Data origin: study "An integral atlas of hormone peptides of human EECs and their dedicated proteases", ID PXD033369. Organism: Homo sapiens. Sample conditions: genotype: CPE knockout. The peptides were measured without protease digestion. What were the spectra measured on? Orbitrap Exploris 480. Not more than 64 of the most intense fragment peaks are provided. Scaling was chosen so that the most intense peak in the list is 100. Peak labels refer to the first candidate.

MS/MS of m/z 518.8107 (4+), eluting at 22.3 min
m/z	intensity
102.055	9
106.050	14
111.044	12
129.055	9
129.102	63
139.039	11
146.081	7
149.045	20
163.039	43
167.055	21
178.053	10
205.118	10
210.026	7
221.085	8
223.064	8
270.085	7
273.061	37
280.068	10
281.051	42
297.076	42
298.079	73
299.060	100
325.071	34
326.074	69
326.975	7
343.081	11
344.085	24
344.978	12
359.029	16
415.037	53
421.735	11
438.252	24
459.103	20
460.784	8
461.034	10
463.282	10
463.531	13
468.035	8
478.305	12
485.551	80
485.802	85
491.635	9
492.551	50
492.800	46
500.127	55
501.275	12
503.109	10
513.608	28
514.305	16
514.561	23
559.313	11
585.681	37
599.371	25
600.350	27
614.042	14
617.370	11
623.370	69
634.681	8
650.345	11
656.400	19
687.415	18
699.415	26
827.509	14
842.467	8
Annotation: y1 (106.050) | y2 (205.118) | y8^2 (438.252) | y10^2 (559.313) | y11^2 (623.370) | y12^2 (687.415) | y13^3 (491.635) | b5 (501.275) | b6 (600.350) | b7 (699.415) | b8 (827.509) | b9^2 (478.305) | b11^2 (599.371) | b16^3 (585.681) | b18^3 (656.400) | parent-H2O^4 (514.305) | parent-NH3^4 (514.561) | imm E (102.055)
Sequence: SSRAVVVKKIETRDGKLVS
Match confidence: 99%
Alternatives: none
Calculated mass: 2071.2113 Da; Precursor mass error: +1.1 ppm; Intensity explained: 23%; Backbone bonds with an ion: 9 of 18; Protein: Keratin, type II cytoskeletal 8 (KRT8, P05787); Location: 457-475; Measured neutral mass: 2071.214 Da; Stretches of unproven order: S1-V5, I10-E11, T12-K16